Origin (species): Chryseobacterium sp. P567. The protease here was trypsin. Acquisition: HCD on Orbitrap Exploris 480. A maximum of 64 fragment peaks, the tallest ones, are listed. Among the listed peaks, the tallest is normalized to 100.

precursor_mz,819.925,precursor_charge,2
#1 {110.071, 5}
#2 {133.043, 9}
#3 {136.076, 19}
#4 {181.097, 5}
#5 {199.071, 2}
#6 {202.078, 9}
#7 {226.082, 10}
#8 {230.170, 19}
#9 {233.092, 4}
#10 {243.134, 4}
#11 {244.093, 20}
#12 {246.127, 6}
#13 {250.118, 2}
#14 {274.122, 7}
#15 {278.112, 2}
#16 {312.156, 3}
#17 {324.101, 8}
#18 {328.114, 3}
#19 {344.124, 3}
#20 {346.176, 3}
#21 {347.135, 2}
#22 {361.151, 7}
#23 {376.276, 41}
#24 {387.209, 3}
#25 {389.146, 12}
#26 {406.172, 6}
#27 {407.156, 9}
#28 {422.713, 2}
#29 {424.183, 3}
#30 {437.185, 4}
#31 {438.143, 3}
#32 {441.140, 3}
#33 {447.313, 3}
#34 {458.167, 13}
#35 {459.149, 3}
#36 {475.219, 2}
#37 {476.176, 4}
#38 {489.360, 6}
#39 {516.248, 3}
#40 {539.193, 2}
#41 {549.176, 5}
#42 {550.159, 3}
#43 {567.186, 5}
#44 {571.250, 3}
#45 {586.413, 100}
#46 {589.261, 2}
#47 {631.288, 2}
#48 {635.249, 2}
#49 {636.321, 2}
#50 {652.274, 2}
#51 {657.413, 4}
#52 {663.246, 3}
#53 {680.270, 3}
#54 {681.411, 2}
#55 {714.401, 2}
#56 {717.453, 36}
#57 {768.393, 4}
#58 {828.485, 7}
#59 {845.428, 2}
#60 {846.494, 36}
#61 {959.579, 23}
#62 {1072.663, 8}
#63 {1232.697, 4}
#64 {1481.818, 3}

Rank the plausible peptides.
  ENYC(cam)LIEMPIK(tmt) [99%]

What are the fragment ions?
* 376.276 = y1
* 489.360 = y2
* 586.413 = y3
* 717.453 = y4
* 846.494 = y5
* 959.579 = y6
* 1072.663 = y7
* 1232.697 = y8
* 244.093 = b2
* 407.156 = b3
* 567.186 = b4
* 680.270 = b5
* 828.485 = y5-H2O
* 226.082 = b2-H2O
* 389.146 = b3-H2O
* 549.176 = b4-H2O
* 550.159 = b4-NH3
* 663.246 = b5-NH3
* 539.193 = a4
* 652.274 = a5
* 243.134 = internal-IE
* 246.127 = internal-C(cam)L-CO
* 250.118 = internal-NY-CO
* 274.122 = internal-C(cam)L
* 278.112 = internal-NY
* 324.101 = internal-YC(cam)
* 387.209 = internal-C(cam)LI
* 437.185 = internal-YC(cam)L
* 438.143 = internal-NYC(cam)
* 516.248 = internal-C(cam)LIE
* 133.043 = imm C(cam)
* 136.076 = imm Y
* 230.170 = cleaved tag